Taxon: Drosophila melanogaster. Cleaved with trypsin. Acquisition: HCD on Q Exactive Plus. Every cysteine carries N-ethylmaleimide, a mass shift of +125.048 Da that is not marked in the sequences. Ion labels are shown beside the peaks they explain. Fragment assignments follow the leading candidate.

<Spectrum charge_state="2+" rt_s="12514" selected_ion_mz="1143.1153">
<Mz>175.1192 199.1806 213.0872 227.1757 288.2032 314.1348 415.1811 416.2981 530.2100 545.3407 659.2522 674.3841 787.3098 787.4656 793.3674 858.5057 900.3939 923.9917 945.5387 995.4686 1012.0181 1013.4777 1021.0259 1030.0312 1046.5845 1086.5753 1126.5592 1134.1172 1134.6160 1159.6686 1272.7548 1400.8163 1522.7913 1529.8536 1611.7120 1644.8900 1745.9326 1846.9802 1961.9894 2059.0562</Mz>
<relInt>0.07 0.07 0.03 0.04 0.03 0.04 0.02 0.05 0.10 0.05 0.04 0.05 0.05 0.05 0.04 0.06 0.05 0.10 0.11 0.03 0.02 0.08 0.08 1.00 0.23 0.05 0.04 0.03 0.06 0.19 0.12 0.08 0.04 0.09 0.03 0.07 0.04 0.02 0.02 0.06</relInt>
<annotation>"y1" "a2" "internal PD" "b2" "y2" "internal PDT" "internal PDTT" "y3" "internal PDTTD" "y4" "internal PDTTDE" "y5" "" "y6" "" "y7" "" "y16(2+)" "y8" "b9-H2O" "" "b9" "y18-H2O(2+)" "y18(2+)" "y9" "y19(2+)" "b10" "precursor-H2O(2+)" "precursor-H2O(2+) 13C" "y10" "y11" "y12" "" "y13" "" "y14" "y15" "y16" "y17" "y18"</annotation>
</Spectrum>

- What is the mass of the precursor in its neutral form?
  First m/z − 1.00728, then × 2: 2284.216 Da.

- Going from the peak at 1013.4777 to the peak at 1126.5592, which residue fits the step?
  The step is 113.0815; leucine or isoleucine (L/I) has residue mass 113.0841 and matches it.

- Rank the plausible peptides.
  LLPDTTDEQLLTSALEEKLR
Confidence: 0.99

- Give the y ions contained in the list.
  y1, y2, y3, y4, y5, y6, y7, y8, y9, y10, y11, y12, y13, y14, y15, y16, y17, y18 and y19.